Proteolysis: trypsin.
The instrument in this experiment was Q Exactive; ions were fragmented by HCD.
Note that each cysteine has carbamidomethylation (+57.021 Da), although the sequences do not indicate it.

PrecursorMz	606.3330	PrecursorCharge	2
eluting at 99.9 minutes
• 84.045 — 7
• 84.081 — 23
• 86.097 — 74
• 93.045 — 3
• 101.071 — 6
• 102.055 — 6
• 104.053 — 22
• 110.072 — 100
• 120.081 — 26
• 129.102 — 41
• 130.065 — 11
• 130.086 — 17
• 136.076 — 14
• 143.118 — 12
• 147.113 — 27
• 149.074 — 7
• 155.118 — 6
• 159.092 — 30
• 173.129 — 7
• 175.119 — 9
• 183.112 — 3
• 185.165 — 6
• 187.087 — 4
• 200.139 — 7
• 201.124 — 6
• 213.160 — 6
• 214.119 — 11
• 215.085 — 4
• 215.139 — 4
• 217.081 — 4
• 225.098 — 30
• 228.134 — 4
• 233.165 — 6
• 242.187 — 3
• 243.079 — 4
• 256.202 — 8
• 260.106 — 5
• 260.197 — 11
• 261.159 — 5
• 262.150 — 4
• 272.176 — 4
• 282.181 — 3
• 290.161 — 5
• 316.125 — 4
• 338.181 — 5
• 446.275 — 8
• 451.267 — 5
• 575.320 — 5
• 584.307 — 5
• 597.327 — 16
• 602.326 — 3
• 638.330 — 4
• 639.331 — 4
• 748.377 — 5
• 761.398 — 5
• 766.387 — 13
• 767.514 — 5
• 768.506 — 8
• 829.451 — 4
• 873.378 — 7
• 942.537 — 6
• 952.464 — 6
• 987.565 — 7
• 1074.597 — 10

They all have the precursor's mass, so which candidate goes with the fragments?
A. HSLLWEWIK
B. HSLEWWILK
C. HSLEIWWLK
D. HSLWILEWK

A, i.e. HSLLWEWIK.

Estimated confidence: 99%
Fragment annotation: 84.045 (E-H2O immonium), 84.081 (K-NH3 immonium), 86.097 (L/I immonium), 102.055 (E immonium), 110.072 (H immonium), 129.102 (y1-H2O), 130.086 (y1-NH3), 147.113 (y1), 159.092 (W immonium), 173.129 (internal SL-CO), 183.112 (internal SL-H2O), 201.124 (internal SL), 225.098 (b2), 242.187 (y2-H2O), 260.197 (y2), 338.181 (b3), 446.275 (y3), 451.267 (b4), 575.320 (y4), 597.327 (p-H2O++), 748.377 (b6-H2O), 761.398 (y5), 766.387 (b6), 952.464 (b7), 987.565 (y7), 1074.597 (y8)